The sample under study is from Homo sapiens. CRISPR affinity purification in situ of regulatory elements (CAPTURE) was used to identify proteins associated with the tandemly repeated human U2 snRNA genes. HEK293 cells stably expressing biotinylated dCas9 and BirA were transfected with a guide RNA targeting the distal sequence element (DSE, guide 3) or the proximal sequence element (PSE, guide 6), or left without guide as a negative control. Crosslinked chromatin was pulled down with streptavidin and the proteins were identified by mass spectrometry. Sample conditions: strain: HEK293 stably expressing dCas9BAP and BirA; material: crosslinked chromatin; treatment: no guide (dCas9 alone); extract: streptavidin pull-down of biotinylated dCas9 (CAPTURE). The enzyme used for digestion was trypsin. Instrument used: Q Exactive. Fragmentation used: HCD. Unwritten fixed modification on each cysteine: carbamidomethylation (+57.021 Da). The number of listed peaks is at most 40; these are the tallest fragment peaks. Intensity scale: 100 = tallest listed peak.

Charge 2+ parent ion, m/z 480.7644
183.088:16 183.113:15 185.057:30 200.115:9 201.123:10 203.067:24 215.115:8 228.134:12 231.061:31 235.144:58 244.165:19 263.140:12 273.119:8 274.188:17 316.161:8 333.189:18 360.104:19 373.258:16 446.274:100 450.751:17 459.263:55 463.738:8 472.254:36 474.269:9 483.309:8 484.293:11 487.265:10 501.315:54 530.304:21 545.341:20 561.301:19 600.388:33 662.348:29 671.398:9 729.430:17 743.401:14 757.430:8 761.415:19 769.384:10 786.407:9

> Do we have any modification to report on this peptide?
Yes; carbamylation on the N-terminus.

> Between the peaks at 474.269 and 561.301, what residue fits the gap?
The match is serine (S): gap 87.032, residue mass 87.032.

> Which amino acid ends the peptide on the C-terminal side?
Residue: arginine (R).

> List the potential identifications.
[Carbamyl]-RVTSIADR [0.90]

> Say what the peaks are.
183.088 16 n/a
183.113 15 n/a
185.057 30 n/a
200.115 9 b1
201.123 10 n/a
203.067 24 n/a
215.115 8 n/a
228.134 12 n/a
231.061 31 n/a
235.144 58 n/a
244.165 19 n/a
263.140 12 n/a
273.119 8 y2-NH3
274.188 17 n/a
316.161 8 n/a
333.189 18 n/a
360.104 19 n/a
373.258 16 n/a
446.274 100 n/a
450.751 17 n/a
459.263 55 n/a
463.738 8 n/a
472.254 36 precursor-NH3++
474.269 9 y4
483.309 8 n/a
484.293 11 n/a
487.265 10 b4
501.315 54 n/a
530.304 21 n/a
545.341 20 n/a
561.301 19 y5
600.388 33 n/a
662.348 29 y6
671.398 9 n/a
729.430 17 n/a
743.401 14 y7-H2O
757.430 8 n/a
761.415 19 y7
769.384 10 b7-NH3
786.407 9 b7

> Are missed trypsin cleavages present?
1: after R1.

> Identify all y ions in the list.
y4, y5, y6 and y7.